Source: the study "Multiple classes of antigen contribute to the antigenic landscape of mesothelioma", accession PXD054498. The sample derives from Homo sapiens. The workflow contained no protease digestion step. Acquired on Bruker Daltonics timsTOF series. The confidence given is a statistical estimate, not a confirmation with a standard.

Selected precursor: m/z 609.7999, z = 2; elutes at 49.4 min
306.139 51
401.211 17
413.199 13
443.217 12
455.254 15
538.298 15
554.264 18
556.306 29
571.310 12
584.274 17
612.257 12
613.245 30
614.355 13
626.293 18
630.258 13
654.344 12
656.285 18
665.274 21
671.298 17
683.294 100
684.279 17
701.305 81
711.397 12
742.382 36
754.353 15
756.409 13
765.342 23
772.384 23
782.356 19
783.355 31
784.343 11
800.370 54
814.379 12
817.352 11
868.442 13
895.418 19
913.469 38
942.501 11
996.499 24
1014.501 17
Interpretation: EESIGNAVLTW (prob. 99%)
Modifications: none
Formula: C54H83N13O19
Calculated monoisotopic mass: 1217.5928 Da
Precursor error: -6.2 ppm
Matched intensity: 65%
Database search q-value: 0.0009
Protein: TBC1 domain family member 14 (TBC1D14, Q9P2M4)
Taxon: Homo sapiens
Precursor neutral mass: 1217.585 Da
What each peak is:
- y2, 306.139
- b6, 630.258
- b7, 701.305
- b8, 800.370
- b9, 913.469
- b10, 1014.501
- y3-18, 401.211
- y5-18, 571.310
- y7-18, 742.382
- y9-18, 942.501
- b6-18, 612.257
- b6-17, 613.245
- b7-18, 683.294
- b7-17, 684.279
- b8-18, 782.356
- b8-17, 783.355
- b9-18, 895.418
- b10-18, 996.499
- a8, 772.384